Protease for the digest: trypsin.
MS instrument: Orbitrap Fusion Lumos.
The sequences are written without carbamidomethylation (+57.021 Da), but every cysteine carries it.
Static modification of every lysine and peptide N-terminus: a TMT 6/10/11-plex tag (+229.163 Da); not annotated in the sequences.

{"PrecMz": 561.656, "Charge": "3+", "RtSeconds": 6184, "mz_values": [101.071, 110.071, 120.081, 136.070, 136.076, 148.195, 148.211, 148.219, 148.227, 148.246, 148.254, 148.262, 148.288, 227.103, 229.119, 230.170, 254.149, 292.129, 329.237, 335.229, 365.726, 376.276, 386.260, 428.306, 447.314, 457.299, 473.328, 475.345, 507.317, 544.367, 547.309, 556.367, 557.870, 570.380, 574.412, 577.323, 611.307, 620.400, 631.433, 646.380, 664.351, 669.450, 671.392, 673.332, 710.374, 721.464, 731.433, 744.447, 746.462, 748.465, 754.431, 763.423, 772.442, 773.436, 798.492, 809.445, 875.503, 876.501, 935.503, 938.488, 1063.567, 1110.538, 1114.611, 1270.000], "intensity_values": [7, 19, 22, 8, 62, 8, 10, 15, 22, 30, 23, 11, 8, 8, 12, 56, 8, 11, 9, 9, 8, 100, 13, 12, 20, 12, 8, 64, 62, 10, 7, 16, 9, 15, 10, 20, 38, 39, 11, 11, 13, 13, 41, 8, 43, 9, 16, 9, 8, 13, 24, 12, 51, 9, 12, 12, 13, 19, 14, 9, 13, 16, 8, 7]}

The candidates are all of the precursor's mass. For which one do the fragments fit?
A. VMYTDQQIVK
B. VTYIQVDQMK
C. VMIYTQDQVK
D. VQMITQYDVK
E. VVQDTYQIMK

Choice E (VVQDTYQIMK). Per candidate, the matched b and y ions number 3 for A, 3 for B, 3 for C, 4 for D and 11 for E.

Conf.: confident, 99%
Fragment ions: 376.276 = y1; 136.076 = imm(Y); 507.317 = y2; 230.170 = cleaved tag; 772.442 = b5; 671.392 = b4; 620.400 = y3; 754.431 = b5-H2O; 731.433 = y4-NH3; 556.367 = b3; 935.503 = b6; 748.465 = y4; 1063.567 = b7; 428.306 = b2; 329.237 = b1; 744.447 = a5; 101.071 = imm(Q)